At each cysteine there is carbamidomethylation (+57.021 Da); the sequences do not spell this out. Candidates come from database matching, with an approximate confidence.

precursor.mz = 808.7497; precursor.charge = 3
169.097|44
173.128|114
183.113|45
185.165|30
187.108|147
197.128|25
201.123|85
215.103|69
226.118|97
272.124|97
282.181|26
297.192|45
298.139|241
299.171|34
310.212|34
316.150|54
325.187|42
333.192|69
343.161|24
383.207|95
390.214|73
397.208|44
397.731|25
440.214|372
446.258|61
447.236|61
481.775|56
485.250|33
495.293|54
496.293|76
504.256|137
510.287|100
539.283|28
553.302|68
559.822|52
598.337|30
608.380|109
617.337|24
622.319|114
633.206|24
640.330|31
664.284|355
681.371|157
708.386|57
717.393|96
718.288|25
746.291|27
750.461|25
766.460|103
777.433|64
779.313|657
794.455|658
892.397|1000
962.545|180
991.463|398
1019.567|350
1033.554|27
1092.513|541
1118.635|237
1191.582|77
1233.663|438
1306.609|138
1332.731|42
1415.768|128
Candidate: PWVIGQLPAGVDVTVLDCGGGWK 50%; WPVIGQLPAGVDVTVLDCGGGWK 25%
The peaks leave doubt about the order of one residue pair.
Precursor neutral mass: 2423.227 Da
Peaks accounted for (top candidate):
333.19  y2+
390.21  y3+
447.24  y4+
504.26  y5+
664.28  y6+
779.31  y7+
892.40  y8+
991.46  y9+
1092.51  y10+
1191.58  y11+
1306.61  y12+
383.21  b3+
496.29  b4+
681.37  b6+
794.46  b7+
962.55  b9+
1019.57  b10+
1118.64  b11+
1233.66  b12+
1332.73  b13+
777.43  b7-NH3+
1415.77  b14-H2O+
766.46  a7+
169.10  internal PA
173.13  internal VT-CO
183.11  internal VT-H2O
187.11  internal VD-CO
201.12  internal VT
215.10  internal VD
226.12  internal PAG
272.12  internal GVD
282.18  internal LPA
298.14  internal DVT-H2O
299.17  internal IGQ
316.15  internal DVT
325.19  internal PAGV
343.16  internal AGVD
440.21  internal PAGVD
539.28  internal PAGVDV

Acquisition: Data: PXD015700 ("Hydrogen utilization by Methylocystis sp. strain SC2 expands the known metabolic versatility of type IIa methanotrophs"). Sample: Methylocystis hydrogenophila. The study tests whether the type IIa methanotroph Methylocystis sp. strain SC2 can use hydrogen together with methane to raise biomass and protein yield. Cultures were grown at different CH4/O2 ratios with or without added H2, and their proteomes were compared by label-free proteomics. The protein sample was treated with trypsin for digestion. Source instrument: Q Exactive.